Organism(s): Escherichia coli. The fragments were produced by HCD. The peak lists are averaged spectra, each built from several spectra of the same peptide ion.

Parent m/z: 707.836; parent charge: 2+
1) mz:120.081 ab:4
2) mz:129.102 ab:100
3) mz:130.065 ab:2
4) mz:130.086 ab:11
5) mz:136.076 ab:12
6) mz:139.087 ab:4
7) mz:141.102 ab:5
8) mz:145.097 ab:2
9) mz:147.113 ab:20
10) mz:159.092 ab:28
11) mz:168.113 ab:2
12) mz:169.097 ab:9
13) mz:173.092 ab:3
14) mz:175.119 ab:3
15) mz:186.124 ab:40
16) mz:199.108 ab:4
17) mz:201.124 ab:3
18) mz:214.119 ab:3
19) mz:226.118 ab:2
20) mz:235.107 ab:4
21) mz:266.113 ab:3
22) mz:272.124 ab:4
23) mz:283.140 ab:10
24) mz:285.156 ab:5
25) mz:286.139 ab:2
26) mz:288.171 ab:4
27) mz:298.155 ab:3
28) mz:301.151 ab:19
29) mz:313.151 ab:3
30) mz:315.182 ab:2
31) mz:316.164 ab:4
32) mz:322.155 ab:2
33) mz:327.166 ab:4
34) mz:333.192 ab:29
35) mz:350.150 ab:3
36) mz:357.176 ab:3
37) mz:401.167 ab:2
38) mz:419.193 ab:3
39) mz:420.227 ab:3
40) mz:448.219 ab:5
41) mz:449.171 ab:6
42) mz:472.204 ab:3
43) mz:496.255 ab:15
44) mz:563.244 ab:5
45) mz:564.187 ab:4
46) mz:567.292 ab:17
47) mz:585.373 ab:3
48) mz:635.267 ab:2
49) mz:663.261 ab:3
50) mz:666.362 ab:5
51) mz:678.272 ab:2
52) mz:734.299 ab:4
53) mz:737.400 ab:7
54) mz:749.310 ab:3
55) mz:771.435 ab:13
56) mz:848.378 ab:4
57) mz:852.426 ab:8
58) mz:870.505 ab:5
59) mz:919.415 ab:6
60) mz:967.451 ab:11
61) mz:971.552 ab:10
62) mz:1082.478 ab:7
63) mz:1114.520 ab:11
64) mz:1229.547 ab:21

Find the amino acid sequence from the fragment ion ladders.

With m/z 707.836 and charge 2+, the precursor has a neutral mass of 1413.657 Da.

With water plus a proton (19.018) as the starting point, the y ladder from the C-terminus reads:
y1 147.113: +128.095 = K
y2 333.192: +186.079 = W
y3 496.255: +163.063 = Y
y4 567.292: +71.037 = A
y5 666.362: +99.070 = V
y6 737.400: +71.038 = A
y7 852.426: +115.026 = D
y8 967.451: +115.025 = D
y9 1114.520: +147.069 = F
y10 1229.547: +115.027 = D
Gap from the last y ion to MH+: 185.12 = a gap, perhaps G + K

b ions, from the N-terminus, starting at a proton (1.007):
b2 186.124: +185.117 = a gap, perhaps G + K
b3 301.151: +115.027 = D
b4 448.219: +147.068 = F
b5 563.244: +115.025 = D
b6 678.272: +115.028 = D
b7 749.310: +71.038 = A
b8 848.378: +99.068 = V
b9 919.415: +71.037 = A
b10 1082.478: +163.063 = Y
From: last b ion; to: whole peptide (MH+ - H2O); difference: 314.18 = a gap, perhaps K + W

Partial sequence: [185.117]DFDDAVAYWK.

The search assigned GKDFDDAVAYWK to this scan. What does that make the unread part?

GK weighs 185.116, for the gap of 185.117.
Peptide mass: 1413.656 Da (calculated).

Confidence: 99%
Matched peaks:
- immonium F, 120.081
- y1-H2O, 129.102
- y1-NH3, 130.086
- immonium Y, 136.076
- y1, 147.113
- immonium W, 159.092
- b2-H2O, 168.113
- b2-NH3, 169.097
- b2, 186.124
- int(AY), 235.107
- b3-H2O, 283.140
- int(DAV), 286.139
- b3, 301.151
- y2-H2O, 315.182
- y2-NH3, 316.164
- int(YW-CO), 322.155
- y2, 333.192
- int(YW), 350.150
- int(DAVA), 357.176
- int(DDAV), 401.167
- a4, 420.227
- b4, 448.219
- int(FDDA), 449.171
- y3, 496.255
- b5, 563.244
- y4, 567.292
- y5, 666.362
- b6, 678.272
- y6, 737.400
- b7, 749.310
- b8, 848.378
- y7, 852.426
- b9, 919.415
- y8, 967.451
- b10, 1082.478
- y9, 1114.520
- y10, 1229.547